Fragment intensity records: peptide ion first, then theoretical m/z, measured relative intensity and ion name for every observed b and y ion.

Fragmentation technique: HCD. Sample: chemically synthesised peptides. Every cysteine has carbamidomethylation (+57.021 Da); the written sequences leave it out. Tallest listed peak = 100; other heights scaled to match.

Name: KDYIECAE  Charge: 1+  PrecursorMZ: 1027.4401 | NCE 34
    [148.060:4] (y1)
    [219.098:15] (y2)
    [244.129:100] (b2)
    [379.128:32] (y3)
    [407.193:85] (b3)
    [508.171:7] (y4)
    [520.277:60] (b4)
    [649.319:49] (b5)
    [784.318:3] (y6)
    [809.350:26] (b6)
    [880.387:25] (b7)

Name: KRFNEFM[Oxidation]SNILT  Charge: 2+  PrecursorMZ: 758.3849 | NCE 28
    [120.066:2] (y1)
    [233.150:13] (y2)
    [285.203:3] (b2)
    [346.234:1] (y3)
    [411.716:1] (b6(2+))
    [485.234:5] (b7(2+))
    [528.750:4] (b8(2+))
    [546.315:3] (b4)
    [585.772:59] (b9(2+))
    [642.314:100] (b10(2+))
    [675.357:7] (b5)
    [698.856:50] (b11(2+))
    [822.426:6] (b6)
    [841.412:1] (y7)
    [969.461:8] (b7)
    [970.455:2] (y8)
    [1056.493:2] (b8)
    [1170.536:10] (b9)
    [1283.620:10] (b10)

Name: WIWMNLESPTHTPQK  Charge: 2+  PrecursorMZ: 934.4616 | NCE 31
    [147.113:6] (y1)
    [275.171:7] (y2)
    [300.171:100] (b2)
    [372.224:80] (y3)
    [473.272:29] (y4)
    [486.250:50] (b3)
    [610.331:16] (y5)
    [617.290:14] (b4)
    [626.320:13] (y11(2+))
    [691.840:10] (y12(2+))
    [711.378:3] (y6)
    [731.333:9] (b5)
    [784.880:34] (y13(2+))
    [808.431:54] (y7)
    [841.422:7] (y14(2+))
    [844.417:12] (b6)
    [895.463:69] (y8)
    [1024.506:55] (y9)
    [1137.590:31] (y10)
    [1251.633:51] (y11)
    [1382.673:34] (y12)
    [1395.651:3] (b11)
    [1496.699:3] (b12)
    [1568.753:26] (y13)

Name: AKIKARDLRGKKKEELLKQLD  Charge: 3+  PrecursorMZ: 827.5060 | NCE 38
    [134.045:21] (y1)
    [200.139:16] (b2)
    [247.129:7] (y2)
    [313.223:8] (b3)
    [375.187:6] (y3)
    [441.318:5] (b4)
    [503.282:8] (y4)
    [526.838:5] (b9(2+))
    [668.457:5] (b6)
    [683.444:5] (b12(2+))
    [747.491:5] (b13(2+))
    [783.484:100] (b7)
    [812.012:9] (b14(2+))
    [876.534:30] (b15(2+))
    [933.076:29] (b16(2+))
    [989.618:40] (b17(2+))
    [1053.665:56] (b18(2+))
    [1117.695:7] (b19(2+))

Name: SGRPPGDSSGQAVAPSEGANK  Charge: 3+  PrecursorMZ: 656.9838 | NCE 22
    [147.113:1] (y1)
    [261.156:2] (y2)
    [301.162:4] (b3)
    [332.193:1] (y3)
    [351.674:23] (y7(2+))
    [387.193:15] (y8(2+))
    [389.214:2] (y4)
    [421.194:1] (b9(2+))
    [436.727:5] (y9(2+))
    [449.704:2] (b10(2+))
    [472.246:5] (y10(2+))
    [513.734:37] (b11(2+))
    [518.257:2] (y5)
    [536.275:4] (y11(2+))
    [549.252:100] (b12(2+))
    [564.786:2] (y12(2+))
    [598.786:82] (b13(2+))
    [605.289:2] (y6)
    [634.305:68] (b14(2+))
    [667.316:3] (b7)
    [682.831:1] (b15(2+))
    [702.342:82] (y7)
    [754.348:2] (b8)
    [773.379:67] (y8)
    [819.379:1] (b18(2+))
    [834.895:1] (y18(2+))
    [841.380:3] (b9)
    [854.898:1] (b19(2+))
    [872.447:30] (y9)
    [898.401:4] (b10)
    [943.484:15] (y10)
    [1026.460:5] (b11)
    [1071.543:1] (y11)
    [1097.497:9] (b12)
    [1196.565:4] (b13)
    [1267.603:4] (b14)

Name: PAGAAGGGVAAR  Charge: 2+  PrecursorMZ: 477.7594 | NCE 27
    [169.097:50] (b2)
    [175.119:13] (y1)
    [226.119:30] (b3)
    [297.156:37] (b4)
    [368.193:25] (b5)
    [530.305:21] (y6)
    [587.326:70] (y7)
    [638.326:5] (b9)
    [658.363:70] (y8)
    [729.400:16] (y9)
    [786.422:100] (y10)
    [857.459:49] (y11)

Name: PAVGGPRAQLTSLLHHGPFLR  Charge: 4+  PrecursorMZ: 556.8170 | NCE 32
    [169.097:66] (b2)
    [175.119:26] (y1)
    [268.166:14] (b3)
    [325.187:14] (b4)
    [363.706:37] (y6(2+))
    [417.733:2] (b9(2+))
    [432.235:25] (y7(2+))
    [474.275:3] (b10(2+))
    [488.777:8] (y8(2+))
    [524.799:3] (b11(2+))
    [532.324:11] (y4)
    [545.319:4] (y9(2+))
    [545.974:6] (b16(3+))
    [568.315:10] (b12(2+))
    [588.835:22] (y10(2+))
    [589.346:56] (y5)
    [615.020:4] (y16(3+))
    [634.027:7] (y17(3+))
    [639.359:8] (y11(2+))
    [653.034:59] (y18(3+))
    [686.057:100] (y19(3+))
    [709.736:84] (y20(3+))
    [726.405:37] (y6)
    [749.928:6] (b15(2+))
    [863.464:14] (y7)
    [976.548:4] (y8)
    [1361.790:4] (b14)

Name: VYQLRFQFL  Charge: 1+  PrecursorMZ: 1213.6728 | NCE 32
    [391.198:100] (b3)
    [504.282:23] (b4)
    [660.383:91] (b5)
    [710.398:25] (y5)
    [807.451:24] (b6)
    [935.510:24] (b7)
    [1082.578:48] (b8)

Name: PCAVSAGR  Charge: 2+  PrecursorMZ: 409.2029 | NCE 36
    [175.119:46] (y1)
    [232.140:5] (y2)
    [258.091:35] (b2)
    [329.128:8] (b3)
    [390.210:35] (y4)
    [489.278:41] (y5)
    [560.315:88] (y6)
    [720.346:100] (y7)

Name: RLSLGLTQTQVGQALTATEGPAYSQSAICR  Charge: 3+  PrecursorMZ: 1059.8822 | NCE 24
    [175.119:6] (y1)
    [270.192:4] (b2)
    [335.150:23] (y2)
    [357.224:4] (b3)
    [371.235:1] (b7(2+))
    [448.234:12] (y3)
    [470.309:5] (b4)
    [485.788:2] (b9(2+))
    [519.271:8] (y4)
    [527.330:1] (b5)
    [549.817:6] (b10(2+))
    [576.777:43] (y10(2+))
    [599.351:8] (b11(2+))
    [605.288:26] (y11(2+))
    [606.303:20] (y5)
    [627.862:1] (b12(2+))
    [640.414:11] (b6)
    [669.809:5] (y12(2+))
    [691.891:12] (b13(2+))
    [720.333:10] (y13(2+))
    [727.410:60] (b14(2+))
    [734.361:11] (y6)
    [741.462:6] (b7)
    [755.851:7] (y14(2+))
    [783.952:18] (b15(2+))
    [806.375:5] (y15(2+))
    [821.393:48] (y7)
    [834.476:23] (b16(2+))
    [862.917:3] (y16(2+))
    [869.520:10] (b8)
    [869.994:12] (b17(2+))
    [920.518:17] (b18(2+))
    [970.568:6] (b9)
    [984.457:22] (y8)
    [985.039:9] (b19(2+))
    [990.976:2] (y19(2+))
    [1013.550:20] (b20(2+))
    [1062.076:2] (b21(2+))
    [1097.595:8] (b22(2+))
    [1098.627:18] (b10)
    [1104.539:1] (y21(2+))
    [1152.547:71] (y10)
    [1155.063:1] (y22(2+))
    [1179.127:7] (b23(2+))
    [1197.695:24] (b11)
    [1209.568:100] (y11)
    [1222.643:1] (b24(2+))
    [1254.716:6] (b12)
    [1269.616:1] (y24(2+))
    [1286.672:2] (b25(2+))
    [1330.188:1] (b26(2+))
    [1338.611:24] (y12)
    [1365.707:2] (b27(2+))
    [1382.775:8] (b13)
    [1422.249:2] (b28(2+))
    [1439.658:31] (y13)
    [1453.812:9] (b14)
    [1510.695:17] (y14)
    [1566.896:12] (b15)
    [1611.743:15] (y15)
    [1667.944:5] (b16)
    [1724.827:3] (y16)
    [1738.981:4] (b17)
    [1795.864:2] (y17)
    [1840.029:2] (b18)
    [1969.071:5] (b19)
    [1980.944:2] (y19)

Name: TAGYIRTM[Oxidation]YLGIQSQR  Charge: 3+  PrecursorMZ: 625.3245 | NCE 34
    [173.092:62] (b2)
    [175.119:19] (y1)
    [230.114:18] (b3)
    [303.178:3] (y2)
    [382.208:1] (b7(2+))
    [390.210:13] (y3)
    [393.177:3] (b4)
    [401.233:1] (y7(2+))
    [455.726:2] (b8(2+))
    [518.268:28] (y4)
    [537.258:1] (b9(2+))
    [556.282:1] (y9(2+))
    [593.800:2] (b10(2+))
    [631.352:8] (y5)
    [662.362:3] (b6)
    [684.856:8] (y11(2+))
    [688.374:74] (y6)
    [741.398:21] (y12(2+))
    [763.410:1] (b7)
    [786.398:1] (b14(2+))
    [801.458:13] (y7)
    [822.930:11] (y13(2+))
    [851.441:100] (y14(2+))
    [886.959:18] (y15(2+))
    [910.445:7] (b8)
    [964.521:9] (y8)
    [1073.508:5] (b9)
    [1212.604:2] (y10)
    [1243.614:3] (b11)